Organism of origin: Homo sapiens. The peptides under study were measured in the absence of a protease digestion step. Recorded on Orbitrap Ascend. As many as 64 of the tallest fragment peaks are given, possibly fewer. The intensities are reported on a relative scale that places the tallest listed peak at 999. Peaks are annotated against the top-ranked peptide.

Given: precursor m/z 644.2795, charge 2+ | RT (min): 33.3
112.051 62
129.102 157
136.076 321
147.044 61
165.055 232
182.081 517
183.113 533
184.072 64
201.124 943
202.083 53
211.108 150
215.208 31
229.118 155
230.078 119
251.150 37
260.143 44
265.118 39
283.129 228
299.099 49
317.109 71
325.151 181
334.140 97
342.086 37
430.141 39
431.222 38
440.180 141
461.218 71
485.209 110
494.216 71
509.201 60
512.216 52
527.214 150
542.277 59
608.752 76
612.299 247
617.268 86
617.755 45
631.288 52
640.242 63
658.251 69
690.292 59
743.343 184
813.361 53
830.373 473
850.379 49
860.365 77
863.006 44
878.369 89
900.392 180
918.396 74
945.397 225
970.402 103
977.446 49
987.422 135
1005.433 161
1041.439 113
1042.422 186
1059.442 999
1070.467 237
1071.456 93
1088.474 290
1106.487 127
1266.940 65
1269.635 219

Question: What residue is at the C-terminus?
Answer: The residue is tyrosine (Y).

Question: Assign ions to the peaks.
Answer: y1 = 182.081 | y2 = 283.129 | y5 = 612.299 | y6 = 743.343 | y7 = 830.373 | y8 = 945.397 | y9 = 1059.442 | b2 = 229.118 | b8 = 918.396 | b9 = 1005.433 | b10 = 1106.487 | y2-H2O = 265.118 | y9-H2O = 1041.439 | y9-NH3 = 1042.422 | b2-H2O = 211.108 | b3-H2O = 325.151 | b4-H2O = 440.180 | b5-H2O = 527.214 | b6-H2O = 658.251 | b8-H2O = 900.392 | b9-H2O = 987.422 | b9-H2O^2+ = 494.216 | b10-H2O = 1088.474 | a2 = 201.124 | int(NS-H2O) = 184.072 | int(NS) = 202.083 | int(ND) = 230.078 | int(MK) = 260.143 | int(NDS-H2O) = 299.099 | int(NDS) = 317.109 | int(SMKN) = 461.218 | imm Y = 136.076

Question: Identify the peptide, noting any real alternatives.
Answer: EVNDSMKNSTY - 0.99

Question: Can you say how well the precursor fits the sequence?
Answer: Error -0.3 ppm vs. calculated m/z 644.2797.

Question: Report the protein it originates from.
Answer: Exportin-7 (XPO7, Q9UIA9), residues 1068 to 1078.

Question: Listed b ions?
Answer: b2, b8, b9 and b10.